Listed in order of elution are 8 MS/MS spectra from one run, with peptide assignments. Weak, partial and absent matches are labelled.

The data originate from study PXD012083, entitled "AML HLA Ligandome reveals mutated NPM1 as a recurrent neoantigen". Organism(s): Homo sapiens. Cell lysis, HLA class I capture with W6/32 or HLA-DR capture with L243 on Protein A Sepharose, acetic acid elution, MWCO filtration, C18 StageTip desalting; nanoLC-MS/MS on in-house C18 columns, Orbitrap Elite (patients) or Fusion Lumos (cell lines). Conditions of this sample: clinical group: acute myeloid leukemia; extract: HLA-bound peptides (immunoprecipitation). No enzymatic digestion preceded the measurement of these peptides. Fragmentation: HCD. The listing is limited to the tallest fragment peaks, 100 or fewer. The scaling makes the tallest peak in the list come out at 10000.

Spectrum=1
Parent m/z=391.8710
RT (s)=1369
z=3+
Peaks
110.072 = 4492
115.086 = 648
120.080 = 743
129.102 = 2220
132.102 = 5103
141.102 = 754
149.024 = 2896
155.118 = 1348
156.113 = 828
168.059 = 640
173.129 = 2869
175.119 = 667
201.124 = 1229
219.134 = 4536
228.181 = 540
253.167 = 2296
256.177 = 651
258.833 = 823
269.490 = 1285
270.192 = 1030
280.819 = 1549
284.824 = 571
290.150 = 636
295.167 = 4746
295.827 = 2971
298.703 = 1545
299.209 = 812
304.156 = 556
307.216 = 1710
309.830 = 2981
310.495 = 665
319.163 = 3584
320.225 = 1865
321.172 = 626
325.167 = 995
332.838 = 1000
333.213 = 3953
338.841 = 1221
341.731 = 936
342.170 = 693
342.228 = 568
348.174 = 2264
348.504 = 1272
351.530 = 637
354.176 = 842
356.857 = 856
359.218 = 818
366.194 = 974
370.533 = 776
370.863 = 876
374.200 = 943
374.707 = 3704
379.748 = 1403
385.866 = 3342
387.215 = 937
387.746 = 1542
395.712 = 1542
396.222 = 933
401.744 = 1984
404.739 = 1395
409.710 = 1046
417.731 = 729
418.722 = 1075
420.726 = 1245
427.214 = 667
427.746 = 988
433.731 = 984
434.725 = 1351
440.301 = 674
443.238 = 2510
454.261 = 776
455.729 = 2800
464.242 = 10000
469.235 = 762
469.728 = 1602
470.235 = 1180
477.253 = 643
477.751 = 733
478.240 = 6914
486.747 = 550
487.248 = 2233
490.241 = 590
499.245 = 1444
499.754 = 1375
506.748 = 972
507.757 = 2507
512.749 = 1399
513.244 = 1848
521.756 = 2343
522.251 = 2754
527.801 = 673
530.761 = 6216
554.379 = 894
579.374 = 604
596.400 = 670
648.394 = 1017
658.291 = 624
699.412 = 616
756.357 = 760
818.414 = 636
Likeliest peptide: LRMCRAHSSL (98%)
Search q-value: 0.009
Explained peaks: 132.102 = y1, 219.134 = y2, 530.761 = y9(2+), 354.176 = y9(3+), 270.192 = b2, 366.194 = b6(2+), 434.725 = b7(2+), 478.240 = b8(2+), 521.756 = b9(2+), 201.124 = y2-H2O, 522.251 = y9-NH3(2+), 253.167 = b2-NH3, 469.235 = b8-H2O(2+), 469.728 = b8-NH3(2+), 512.749 = b9-H2O(2+), 513.244 = b9-NH3(2+), 385.866 = prec-H2O(3+), 110.072 = immonium H

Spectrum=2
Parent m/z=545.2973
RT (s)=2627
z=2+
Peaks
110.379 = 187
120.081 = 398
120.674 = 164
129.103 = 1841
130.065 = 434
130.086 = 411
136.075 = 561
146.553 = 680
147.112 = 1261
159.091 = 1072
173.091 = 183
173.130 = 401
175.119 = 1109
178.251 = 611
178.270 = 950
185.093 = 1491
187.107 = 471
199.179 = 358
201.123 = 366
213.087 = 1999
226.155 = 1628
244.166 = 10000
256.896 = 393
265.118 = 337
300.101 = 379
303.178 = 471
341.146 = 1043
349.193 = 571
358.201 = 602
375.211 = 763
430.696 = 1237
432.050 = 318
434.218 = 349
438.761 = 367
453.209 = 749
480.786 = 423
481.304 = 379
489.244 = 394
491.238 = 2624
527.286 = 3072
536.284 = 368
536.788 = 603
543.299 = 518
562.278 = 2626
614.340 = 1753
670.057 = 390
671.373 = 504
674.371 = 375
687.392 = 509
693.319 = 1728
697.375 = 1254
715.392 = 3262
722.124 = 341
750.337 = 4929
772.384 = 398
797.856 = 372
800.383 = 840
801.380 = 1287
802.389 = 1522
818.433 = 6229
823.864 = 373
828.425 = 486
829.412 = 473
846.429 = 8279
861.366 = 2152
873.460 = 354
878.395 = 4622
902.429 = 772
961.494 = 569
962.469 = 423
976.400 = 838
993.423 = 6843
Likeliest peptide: KVM[Oxidation]EWRPK (55%)
Explained peaks: 147.112 = y1, 244.166 = y2, 715.392 = y5, 358.201 = y5(2+), 961.494 = y7, 375.211 = b3, 846.429 = b6, 129.103 = y1-H2O, 130.086 = y1-NH3, 226.155 = y2-H2O, 697.375 = y5-H2O, 349.193 = y5-H2O(2+), 828.425 = b6-H2O, 829.412 = b6-NH3, 818.433 = a6, 536.284 = prec-H2O(2+), 536.788 = prec-NH3(2+), 159.091 = immonium W

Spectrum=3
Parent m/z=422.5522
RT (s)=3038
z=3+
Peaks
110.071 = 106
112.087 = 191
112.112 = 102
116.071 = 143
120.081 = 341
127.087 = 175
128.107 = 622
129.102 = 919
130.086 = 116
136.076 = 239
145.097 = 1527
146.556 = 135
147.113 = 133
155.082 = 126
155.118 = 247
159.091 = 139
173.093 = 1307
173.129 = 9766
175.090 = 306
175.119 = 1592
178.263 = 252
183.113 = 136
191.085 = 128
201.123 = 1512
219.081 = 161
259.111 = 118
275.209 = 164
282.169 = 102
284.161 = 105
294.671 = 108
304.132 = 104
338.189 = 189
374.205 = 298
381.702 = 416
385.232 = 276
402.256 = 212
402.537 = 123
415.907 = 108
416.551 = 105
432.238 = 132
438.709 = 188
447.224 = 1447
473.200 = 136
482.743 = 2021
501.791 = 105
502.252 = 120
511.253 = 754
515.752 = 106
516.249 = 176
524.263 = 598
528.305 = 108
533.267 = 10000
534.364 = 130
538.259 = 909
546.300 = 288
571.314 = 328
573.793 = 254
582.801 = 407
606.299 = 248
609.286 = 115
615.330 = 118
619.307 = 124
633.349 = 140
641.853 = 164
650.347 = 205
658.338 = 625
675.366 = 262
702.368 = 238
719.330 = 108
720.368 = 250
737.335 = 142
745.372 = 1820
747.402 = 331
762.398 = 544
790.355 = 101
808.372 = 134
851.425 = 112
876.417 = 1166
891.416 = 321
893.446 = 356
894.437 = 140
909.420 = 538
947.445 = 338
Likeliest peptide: unknown

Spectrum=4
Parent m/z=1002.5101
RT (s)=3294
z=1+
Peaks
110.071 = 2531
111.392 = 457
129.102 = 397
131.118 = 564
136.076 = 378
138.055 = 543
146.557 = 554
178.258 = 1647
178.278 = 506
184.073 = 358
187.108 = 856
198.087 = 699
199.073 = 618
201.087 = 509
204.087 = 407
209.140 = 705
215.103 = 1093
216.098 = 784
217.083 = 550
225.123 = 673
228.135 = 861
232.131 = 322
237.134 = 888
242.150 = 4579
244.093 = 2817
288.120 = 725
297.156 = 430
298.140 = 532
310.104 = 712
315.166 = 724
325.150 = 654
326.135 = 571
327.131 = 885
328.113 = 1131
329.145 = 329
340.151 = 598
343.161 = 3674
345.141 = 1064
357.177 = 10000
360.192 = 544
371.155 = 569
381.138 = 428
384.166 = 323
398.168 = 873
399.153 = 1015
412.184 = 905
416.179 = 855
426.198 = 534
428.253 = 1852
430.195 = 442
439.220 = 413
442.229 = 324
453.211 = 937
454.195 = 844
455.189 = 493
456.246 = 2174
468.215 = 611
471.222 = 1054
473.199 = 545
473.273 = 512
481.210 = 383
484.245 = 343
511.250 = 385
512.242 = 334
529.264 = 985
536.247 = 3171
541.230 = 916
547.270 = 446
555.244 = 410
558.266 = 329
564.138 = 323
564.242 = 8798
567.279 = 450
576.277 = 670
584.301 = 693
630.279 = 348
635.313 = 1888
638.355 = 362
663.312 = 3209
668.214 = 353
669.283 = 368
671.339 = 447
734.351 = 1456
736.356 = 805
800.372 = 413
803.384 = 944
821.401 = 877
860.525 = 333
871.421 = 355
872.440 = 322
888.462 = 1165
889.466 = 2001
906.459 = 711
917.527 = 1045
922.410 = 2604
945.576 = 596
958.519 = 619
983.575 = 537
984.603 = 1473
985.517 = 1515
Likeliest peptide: IQDVQSEAL (95%)
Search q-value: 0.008
Explained peaks: 547.270 = y5, 242.150 = b2, 357.177 = b3, 456.246 = b4, 584.301 = b5, 671.339 = b6, 800.372 = b7, 871.421 = b8, 529.264 = y5-H2O, 439.220 = b4-NH3, 567.279 = b5-NH3, 428.253 = a4

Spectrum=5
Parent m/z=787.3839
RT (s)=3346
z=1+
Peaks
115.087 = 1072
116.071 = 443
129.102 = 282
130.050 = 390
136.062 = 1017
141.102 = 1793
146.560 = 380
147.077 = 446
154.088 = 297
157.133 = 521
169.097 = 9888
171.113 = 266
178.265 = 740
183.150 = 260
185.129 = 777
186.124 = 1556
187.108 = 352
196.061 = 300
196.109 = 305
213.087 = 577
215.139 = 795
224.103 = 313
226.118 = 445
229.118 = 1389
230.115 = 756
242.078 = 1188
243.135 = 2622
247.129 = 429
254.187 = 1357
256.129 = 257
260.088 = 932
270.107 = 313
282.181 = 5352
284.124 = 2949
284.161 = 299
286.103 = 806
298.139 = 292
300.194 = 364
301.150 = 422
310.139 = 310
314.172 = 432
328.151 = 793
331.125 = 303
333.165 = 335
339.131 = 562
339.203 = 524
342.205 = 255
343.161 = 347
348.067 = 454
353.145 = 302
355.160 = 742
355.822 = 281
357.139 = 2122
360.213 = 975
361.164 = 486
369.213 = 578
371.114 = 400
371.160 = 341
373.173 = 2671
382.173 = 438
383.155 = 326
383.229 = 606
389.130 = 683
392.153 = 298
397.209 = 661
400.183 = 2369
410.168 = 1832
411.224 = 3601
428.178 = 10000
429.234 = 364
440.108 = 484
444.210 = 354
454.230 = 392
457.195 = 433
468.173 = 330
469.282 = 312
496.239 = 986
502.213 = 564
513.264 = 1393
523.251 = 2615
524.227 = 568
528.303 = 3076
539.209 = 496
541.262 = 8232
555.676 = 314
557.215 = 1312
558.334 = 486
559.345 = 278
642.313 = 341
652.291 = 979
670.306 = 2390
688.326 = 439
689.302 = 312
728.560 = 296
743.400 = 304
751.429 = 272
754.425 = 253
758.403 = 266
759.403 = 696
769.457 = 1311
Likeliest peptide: GSDPAIEV (85%)
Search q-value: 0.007
Explained peaks: 247.129 = y2, 360.213 = y3, 528.303 = y5, 260.088 = b3, 357.139 = b4, 428.178 = b5, 541.262 = b6, 670.306 = b7, 229.118 = y2-H2O, 342.205 = y3-H2O, 339.131 = b4-H2O, 410.168 = b5-H2O, 523.251 = b6-H2O, 652.291 = b7-H2O, 400.183 = a5, 513.264 = a6, 642.313 = a7, 282.181 = PAI internal, 284.124 = DPA internal, 314.172 = AIE internal, 397.209 = DPAI internal, 411.224 = PAIE internal

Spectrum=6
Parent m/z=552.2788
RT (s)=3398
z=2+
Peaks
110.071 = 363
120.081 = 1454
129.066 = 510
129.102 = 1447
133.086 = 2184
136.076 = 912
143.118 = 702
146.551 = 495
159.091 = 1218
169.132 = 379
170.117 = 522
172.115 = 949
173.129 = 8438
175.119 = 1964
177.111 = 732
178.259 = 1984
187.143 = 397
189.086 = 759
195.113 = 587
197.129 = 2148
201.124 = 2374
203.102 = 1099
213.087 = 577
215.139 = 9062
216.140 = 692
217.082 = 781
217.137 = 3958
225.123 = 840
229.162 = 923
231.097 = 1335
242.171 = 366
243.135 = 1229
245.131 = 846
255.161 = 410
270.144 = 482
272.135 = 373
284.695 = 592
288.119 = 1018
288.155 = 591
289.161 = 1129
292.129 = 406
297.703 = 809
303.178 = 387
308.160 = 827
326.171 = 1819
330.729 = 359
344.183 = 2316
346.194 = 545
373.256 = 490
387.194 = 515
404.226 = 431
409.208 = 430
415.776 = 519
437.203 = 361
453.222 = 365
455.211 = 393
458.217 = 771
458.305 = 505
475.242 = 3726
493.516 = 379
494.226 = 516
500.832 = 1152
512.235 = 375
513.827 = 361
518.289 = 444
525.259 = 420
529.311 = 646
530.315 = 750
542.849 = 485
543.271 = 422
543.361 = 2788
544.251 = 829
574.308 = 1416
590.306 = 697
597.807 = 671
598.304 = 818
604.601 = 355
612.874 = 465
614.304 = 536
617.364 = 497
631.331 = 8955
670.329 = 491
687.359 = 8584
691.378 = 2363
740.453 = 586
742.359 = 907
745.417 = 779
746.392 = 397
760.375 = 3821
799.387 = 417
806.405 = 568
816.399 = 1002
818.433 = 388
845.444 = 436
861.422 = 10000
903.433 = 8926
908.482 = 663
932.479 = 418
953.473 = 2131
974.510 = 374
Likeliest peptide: EITEGVWNR (99%)
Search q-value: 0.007
Explained peaks: 175.119 = y1, 289.161 = y2, 475.242 = y3, 574.308 = y4, 631.331 = y5, 760.375 = y6, 861.422 = y7, 974.510 = y8, 243.135 = b2, 344.183 = b3, 272.135 = y2-NH3, 458.217 = y3-NH3, 614.304 = y5-NH3, 742.359 = y6-H2O, 225.123 = b2-H2O, 326.171 = b3-H2O, 455.211 = b4-H2O, 512.235 = b5-H2O, 215.139 = a2, 543.271 = prec-H2O(2+), 288.119 = TEG internal, 159.091 = immonium W, 216.140 = a2 13C

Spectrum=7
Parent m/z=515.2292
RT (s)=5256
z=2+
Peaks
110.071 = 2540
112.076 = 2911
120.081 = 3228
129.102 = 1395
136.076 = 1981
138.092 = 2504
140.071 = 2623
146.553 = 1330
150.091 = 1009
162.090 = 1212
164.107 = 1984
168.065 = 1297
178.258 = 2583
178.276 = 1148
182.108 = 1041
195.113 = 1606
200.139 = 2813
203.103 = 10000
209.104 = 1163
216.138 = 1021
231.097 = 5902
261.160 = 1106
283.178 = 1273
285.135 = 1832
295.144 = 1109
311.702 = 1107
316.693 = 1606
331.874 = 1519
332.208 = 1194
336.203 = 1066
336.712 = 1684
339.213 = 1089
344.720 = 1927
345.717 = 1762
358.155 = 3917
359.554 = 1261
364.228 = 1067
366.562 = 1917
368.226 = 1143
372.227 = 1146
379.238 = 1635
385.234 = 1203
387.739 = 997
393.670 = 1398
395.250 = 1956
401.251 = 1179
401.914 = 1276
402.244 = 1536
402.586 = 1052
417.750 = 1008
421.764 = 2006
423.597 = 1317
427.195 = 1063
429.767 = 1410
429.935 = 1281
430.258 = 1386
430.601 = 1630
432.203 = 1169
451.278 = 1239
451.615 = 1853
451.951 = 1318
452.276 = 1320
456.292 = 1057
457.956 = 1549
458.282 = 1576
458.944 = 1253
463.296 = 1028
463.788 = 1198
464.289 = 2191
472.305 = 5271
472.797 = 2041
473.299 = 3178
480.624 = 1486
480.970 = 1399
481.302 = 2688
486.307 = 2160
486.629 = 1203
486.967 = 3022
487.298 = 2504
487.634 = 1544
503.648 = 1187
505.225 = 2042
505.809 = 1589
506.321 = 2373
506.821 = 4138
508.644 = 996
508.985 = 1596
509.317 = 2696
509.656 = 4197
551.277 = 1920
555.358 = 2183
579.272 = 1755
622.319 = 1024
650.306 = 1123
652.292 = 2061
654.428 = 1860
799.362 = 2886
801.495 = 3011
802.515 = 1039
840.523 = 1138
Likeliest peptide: TEFFFHAM (75%)
Explained peaks: 358.155 = y3, 505.225 = y4, 652.292 = y5, 799.362 = y6, 231.097 = b2, 203.103 = a2, 110.071 = immonium H, 120.081 = immonium F

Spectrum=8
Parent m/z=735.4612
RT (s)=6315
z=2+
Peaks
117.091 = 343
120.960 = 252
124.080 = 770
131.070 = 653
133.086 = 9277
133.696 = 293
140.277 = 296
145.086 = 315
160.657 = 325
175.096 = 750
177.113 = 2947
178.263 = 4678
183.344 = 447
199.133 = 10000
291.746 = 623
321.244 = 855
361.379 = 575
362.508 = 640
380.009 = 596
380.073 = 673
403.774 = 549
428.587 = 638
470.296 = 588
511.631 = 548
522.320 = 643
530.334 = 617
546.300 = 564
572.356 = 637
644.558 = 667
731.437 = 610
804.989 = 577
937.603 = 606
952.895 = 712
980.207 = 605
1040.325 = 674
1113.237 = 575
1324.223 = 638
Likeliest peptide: no peptide assigned